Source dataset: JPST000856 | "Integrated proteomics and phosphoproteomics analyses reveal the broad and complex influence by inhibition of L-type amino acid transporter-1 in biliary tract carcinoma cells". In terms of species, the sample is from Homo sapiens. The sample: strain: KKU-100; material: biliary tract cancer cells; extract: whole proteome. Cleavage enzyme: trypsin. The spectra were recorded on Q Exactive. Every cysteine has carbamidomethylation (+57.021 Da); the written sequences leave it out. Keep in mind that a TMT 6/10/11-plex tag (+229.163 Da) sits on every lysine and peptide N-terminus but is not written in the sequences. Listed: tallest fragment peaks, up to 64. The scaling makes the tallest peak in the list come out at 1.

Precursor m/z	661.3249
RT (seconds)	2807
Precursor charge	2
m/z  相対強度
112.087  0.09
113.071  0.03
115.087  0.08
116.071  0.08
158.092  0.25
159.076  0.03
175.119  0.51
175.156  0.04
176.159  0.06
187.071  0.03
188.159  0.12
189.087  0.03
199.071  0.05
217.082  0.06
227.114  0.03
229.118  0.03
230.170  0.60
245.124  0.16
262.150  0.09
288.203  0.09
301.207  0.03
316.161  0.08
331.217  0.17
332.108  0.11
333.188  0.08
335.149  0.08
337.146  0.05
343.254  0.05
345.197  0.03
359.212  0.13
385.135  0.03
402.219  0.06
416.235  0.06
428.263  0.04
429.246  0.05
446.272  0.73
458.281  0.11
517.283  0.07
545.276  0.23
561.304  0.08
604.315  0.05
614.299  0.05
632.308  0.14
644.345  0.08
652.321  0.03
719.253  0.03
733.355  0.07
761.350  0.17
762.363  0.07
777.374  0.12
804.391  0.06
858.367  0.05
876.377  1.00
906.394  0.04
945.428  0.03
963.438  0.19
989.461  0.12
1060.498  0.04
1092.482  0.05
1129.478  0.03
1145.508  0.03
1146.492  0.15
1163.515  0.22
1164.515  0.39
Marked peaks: y1 at 175.119 | y2 at 262.150 | y3 at 333.188 | y4 at 446.272 | y5 at 561.304 | y7 at 777.374 | y9 at 963.438 | b1 at 359.212 | b2 at 416.235 | b3 at 545.276 | b4 at 632.308 | b5 at 761.350 | b6 at 876.377 | b7 at 989.461 | b8 at 1060.498 | y1-17 at 158.092 | y2-17 at 245.124 | y3-17 at 316.161 | y4-18 at 428.263 | y4-17 at 429.246 | y9-18 at 945.428 | b4-18 at 614.299 | b6-18 at 858.367 | a1 at 331.217 | a3 at 517.283 | a4 at 604.315 | a5 at 733.355 | precursor-18^2+ at 652.321 | int AS at 159.076 | int GE at 187.071 | int ES-28 at 189.087 | int ES-18 at 199.071 | int ES at 217.082 | int DL at 229.118 | int SED at 332.108 | Imm-R-17 at 112.087 | whole tag at 230.170
Peptide: EGESEDLASR
Confidence: secure
Modifications: only the fixed ones
Formula: C50[13C]4H89N14[15N]O23
Calculated monoisotopic mass: 1320.6360 Da
Matched intensity: 73%
Species: Homo sapiens
Precursor neutral mass: 1320.635 Da